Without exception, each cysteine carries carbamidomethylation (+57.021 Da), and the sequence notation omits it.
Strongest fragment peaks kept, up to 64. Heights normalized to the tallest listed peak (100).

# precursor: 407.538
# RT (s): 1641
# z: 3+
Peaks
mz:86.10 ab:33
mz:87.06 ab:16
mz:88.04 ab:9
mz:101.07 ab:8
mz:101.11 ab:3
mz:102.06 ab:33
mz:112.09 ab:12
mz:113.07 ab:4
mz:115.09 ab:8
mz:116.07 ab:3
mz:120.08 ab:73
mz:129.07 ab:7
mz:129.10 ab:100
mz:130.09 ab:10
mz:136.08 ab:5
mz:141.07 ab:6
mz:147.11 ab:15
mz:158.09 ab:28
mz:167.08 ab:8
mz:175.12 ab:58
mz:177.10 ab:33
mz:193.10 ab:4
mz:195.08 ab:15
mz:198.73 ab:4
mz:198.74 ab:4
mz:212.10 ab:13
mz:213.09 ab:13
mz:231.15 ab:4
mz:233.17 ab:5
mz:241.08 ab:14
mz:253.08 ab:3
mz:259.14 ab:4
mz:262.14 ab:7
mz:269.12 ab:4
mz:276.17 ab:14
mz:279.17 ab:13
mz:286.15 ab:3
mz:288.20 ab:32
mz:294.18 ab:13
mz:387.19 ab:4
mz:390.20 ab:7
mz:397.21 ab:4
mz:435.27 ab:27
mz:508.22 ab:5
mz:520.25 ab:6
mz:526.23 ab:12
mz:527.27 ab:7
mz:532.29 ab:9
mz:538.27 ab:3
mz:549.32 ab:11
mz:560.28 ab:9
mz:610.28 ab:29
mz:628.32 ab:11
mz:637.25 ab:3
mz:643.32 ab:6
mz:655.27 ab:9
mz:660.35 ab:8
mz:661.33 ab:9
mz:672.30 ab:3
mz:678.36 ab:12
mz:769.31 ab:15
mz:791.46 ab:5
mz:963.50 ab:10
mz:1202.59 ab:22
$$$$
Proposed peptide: QEERENFLR [0.99]
Elemental formula: C51H81N17O18
Theoretical neutral mass: 1219.5945 Da
Cleavages seen: 6 of 8
Order taken from the database: Q1-E2, E3-R4
Identified fragments: 175.12 -> y1+ +R; 288.20 -> y2+ +L; 435.27 -> y3+ +F; 549.32 -> y4+ +N; 678.36 -> y5+ +E; 963.50 -> y7+ +ER; 672.30 -> b5+; 158.09 -> y1-NH3+; 532.29 -> y4-NH3+; 660.35 -> y5-H2O+; 661.33 -> y5-NH3+; 538.27 -> y8-NH3++; 241.08 -> b2-NH3+; 526.23 -> b4-NH3+; 655.27 -> b5-NH3+; 769.31 -> b6-NH3+; 101.07 -> a1+; 286.15 -> internal-ER; 86.10 -> immonium L/I; 87.06 -> immonium N; 102.06 -> immonium E; 112.09 -> immonium R-NH3; 120.08 -> immonium F

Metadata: Taxonomy: Schistosoma mansoni. Proteins were proteolysed with trypsin.